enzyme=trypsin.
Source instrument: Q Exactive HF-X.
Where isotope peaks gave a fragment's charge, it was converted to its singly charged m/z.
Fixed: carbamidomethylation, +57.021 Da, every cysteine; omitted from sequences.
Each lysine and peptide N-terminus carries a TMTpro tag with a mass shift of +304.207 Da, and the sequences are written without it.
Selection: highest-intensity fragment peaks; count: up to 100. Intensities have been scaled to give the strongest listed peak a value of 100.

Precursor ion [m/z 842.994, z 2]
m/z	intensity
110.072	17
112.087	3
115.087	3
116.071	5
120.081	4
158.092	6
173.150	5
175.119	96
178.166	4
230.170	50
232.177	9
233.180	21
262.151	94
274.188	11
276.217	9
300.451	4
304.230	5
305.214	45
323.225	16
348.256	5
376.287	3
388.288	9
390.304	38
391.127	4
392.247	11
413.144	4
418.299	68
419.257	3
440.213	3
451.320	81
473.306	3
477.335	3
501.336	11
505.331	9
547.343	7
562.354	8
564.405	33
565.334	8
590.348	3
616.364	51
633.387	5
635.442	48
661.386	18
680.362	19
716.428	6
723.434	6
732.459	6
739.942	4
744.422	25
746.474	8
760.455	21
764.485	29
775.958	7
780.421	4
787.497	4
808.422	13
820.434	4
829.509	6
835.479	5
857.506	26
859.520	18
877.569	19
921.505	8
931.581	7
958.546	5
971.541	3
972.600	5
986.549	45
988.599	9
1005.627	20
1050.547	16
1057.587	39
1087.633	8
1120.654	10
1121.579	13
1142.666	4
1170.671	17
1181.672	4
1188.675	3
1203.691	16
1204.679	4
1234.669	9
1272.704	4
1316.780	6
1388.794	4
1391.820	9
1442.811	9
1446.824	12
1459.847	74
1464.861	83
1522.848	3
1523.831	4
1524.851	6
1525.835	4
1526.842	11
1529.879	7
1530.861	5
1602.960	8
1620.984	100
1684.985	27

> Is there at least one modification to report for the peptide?
Modified: yes (oxidation on M2).

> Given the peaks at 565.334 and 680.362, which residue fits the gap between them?
The difference is 115.028, which corresponds to aspartate (D), residue mass 115.027.

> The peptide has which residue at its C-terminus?
Lysine [K].

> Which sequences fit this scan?
LM[Oxidation]DQLEALK
ID confidence: confident

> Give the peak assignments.
451.320 → y1
418.299 → b1
616.364 → b3-CH4SO
635.442 → y3
986.549 → b6-CH4SO
305.214 → intact tag
1057.587 → b7-CH4SO
390.304 → a1
564.405 → y2
764.485 → y4
1684.985 → precursor
857.506 → b5-CH4SO
744.422 → b4-CH4SO
1005.627 → y6
877.569 → y5
680.362 → b3
1170.671 → b8-CH4SO
1050.547 → b6
1203.691 → y8-CH4SO
1121.579 → b7
808.422 → b4
501.336 → b2-CH4SO
1120.654 → y7
988.599 → y6-NH3
1234.669 → b8
565.334 → b2
921.505 → b5
746.474 → y4-H2O
391.127 → int M[Oxidation]DQ
780.421 → a4

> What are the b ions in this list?
b1, b2, b3, b4, b5, b6, b7 and b8.

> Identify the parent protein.
Vacuolar protein sorting-associated protein VTA1 homolog (VTA1, Q9NP79), residues 63 to 71.

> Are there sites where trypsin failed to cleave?
No, none.